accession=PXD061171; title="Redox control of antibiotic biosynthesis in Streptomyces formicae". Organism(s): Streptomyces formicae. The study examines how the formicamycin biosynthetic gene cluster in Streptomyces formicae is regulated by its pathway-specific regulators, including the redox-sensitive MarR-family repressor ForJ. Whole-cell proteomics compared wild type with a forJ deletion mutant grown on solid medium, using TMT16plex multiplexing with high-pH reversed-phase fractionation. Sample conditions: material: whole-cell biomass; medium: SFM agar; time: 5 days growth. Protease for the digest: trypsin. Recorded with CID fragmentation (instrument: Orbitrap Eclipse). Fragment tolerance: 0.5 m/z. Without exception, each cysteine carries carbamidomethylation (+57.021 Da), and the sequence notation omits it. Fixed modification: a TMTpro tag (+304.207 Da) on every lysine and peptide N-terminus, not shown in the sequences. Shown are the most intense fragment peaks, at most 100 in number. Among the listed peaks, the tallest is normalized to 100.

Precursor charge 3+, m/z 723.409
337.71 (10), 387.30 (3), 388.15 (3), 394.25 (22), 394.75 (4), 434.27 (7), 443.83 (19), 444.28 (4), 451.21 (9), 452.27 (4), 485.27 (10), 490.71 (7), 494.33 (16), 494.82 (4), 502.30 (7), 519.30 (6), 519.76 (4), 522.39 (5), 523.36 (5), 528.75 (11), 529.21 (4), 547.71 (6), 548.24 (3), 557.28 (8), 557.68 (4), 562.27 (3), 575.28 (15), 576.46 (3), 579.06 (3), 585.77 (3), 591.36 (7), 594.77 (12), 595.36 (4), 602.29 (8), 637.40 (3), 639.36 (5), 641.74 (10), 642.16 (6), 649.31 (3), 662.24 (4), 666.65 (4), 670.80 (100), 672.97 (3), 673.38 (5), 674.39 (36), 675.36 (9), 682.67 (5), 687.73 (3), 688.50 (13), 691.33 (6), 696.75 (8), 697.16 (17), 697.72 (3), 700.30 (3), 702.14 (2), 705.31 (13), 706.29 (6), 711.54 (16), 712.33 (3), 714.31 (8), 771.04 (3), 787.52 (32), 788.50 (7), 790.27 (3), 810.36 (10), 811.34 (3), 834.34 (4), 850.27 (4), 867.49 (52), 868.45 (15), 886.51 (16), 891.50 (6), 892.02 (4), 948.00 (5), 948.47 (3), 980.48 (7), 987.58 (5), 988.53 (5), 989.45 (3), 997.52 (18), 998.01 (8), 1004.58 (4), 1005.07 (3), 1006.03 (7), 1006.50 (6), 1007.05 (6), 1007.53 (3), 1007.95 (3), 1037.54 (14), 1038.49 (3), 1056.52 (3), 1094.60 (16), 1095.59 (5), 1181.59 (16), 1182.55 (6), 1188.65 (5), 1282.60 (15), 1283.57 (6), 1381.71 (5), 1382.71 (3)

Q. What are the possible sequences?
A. AQAVIVTSGGIGGNHDLVR
Certainty: near certain, 99%
Other candidates: n/a

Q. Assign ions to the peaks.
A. 387.30 y3, 502.30 y4, 639.36 y5, 810.36 y7, 867.49 y8, 980.48 y9, 490.71 y9++, 1037.54 y10, 519.30 y10++, 1094.60 y11, 1181.59 y12, 591.36 y12++, 1282.60 y13, 641.74 y13++, 1381.71 y14, 691.33 y14++, 575.28 b3, 674.39 b4, 337.71 b4++, 787.52 b5, 886.51 b6, 443.83 b6++, 987.58 b7, 494.33 b7++, 1188.65 b10, 594.77 b10++, 891.50 b16++, 948.00 b17++, 997.52 b18++, 485.27 y4-NH3, 670.80 b12-H2O++, 576.46 b3 M+1, 675.36 b4 M+1, 788.50 b5 M+1, 811.34 y7 M+1, 868.45 y8 M+1, 1038.49 y10 M+1, 1095.59 y11 M+1, 1182.55 y12 M+1, 1283.57 y13 M+1, 1382.71 y14 M+1

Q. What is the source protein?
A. FAD-binding dehydrogenase (J4032_24220, A0ABY3WNJ3), residues 216 to 234; the same sequence is also encoded elsewhere (other genes: 1).

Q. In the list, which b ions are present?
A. b3, b4, b5, b6, b7, b10, b16, b17 and b18.